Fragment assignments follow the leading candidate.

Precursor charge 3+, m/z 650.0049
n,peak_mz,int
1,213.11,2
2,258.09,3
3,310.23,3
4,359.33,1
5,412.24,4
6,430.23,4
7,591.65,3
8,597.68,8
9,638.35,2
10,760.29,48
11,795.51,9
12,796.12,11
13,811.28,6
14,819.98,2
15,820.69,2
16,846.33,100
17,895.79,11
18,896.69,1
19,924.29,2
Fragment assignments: 310.23 (y2 +YK), 760.29 (y13++), 795.51 (y14++ +A), 846.33 (y15++ +T), 895.79 (y16++ +V), 597.68 (y16+++), 258.09 (b3 +TGV), 359.33 (b4 +T), 430.23 (b5 +A), 819.98 (b16++), 412.24 (b5-H2O)
Peptide: TGVTAPAINVIENDKDYK
Estimated confidence: probable, 90%
Alternatives: -
Precursor mass error: -1.1 ppm
Bond coverage: 5 of 17
Taxon: Bacteroides thetaiotaomicron
Observed mass: 1946.993 Da
Residues the ladder does not order: T1-G2, P6-D16, Y17-K18

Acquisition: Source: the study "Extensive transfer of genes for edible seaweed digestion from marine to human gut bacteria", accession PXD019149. Species of origin: Bacteroides thetaiotaomicron. Sample details: strain: 3731. The digesting enzyme was trypsin. Note that the data were acquired on LTQ Orbitrap Classic with CID fragmentation. Fragments were measured at unit resolution, so match them within 0.5 m/z.